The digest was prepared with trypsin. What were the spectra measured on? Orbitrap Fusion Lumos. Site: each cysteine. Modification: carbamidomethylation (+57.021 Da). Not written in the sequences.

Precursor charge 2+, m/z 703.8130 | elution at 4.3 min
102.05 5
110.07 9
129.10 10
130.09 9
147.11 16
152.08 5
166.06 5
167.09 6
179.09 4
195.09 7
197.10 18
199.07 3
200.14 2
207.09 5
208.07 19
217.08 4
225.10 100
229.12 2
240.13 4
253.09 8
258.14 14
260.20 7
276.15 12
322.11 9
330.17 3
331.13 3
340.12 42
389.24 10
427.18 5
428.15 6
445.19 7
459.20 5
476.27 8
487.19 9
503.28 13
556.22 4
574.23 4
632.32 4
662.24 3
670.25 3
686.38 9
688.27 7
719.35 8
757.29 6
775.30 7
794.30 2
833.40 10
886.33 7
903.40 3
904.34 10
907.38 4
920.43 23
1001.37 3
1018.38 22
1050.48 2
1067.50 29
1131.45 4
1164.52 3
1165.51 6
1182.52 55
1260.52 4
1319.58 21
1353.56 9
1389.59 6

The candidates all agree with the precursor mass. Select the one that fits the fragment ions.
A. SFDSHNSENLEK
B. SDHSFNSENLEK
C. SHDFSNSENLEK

Candidate C: SHDFSNSENLEK. A count of matched b and y ions gives 15 for A, 17 for B and 20 for C.

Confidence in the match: very high, 99%
Matched peaks:
m/z 102.05: imm. E
m/z 110.07: imm. H
m/z 129.10: y1-H2O
m/z 130.09: y1-NH3
m/z 147.11: y1
m/z 197.10: a2
m/z 199.07: SE-H2O internal
m/z 207.09: b2-H2O
m/z 217.08: SE internal
m/z 225.10: b2
m/z 253.09: HD internal
m/z 258.14: y2-H2O
m/z 276.15: y2
m/z 322.11: b3-H2O
m/z 331.13: NSE internal
m/z 340.12: b3
m/z 389.24: y3
m/z 459.20: a4
m/z 487.19: b4
m/z 503.28: y4
m/z 556.22: b5-H2O
m/z 574.23: b5
m/z 632.32: y5
m/z 670.25: b6-H2O
m/z 688.27: b6
m/z 719.35: y6
m/z 757.29: b7-H2O
m/z 775.30: b7
m/z 833.40: y7
m/z 886.33: b8-H2O
m/z 903.40: y8-NH3
m/z 904.34: b8
m/z 920.43: y8
m/z 1018.38: b9
m/z 1050.48: y9-NH3
m/z 1067.50: y9
m/z 1164.52: y10-H2O
m/z 1182.52: y10
m/z 1260.52: b11
m/z 1319.58: y11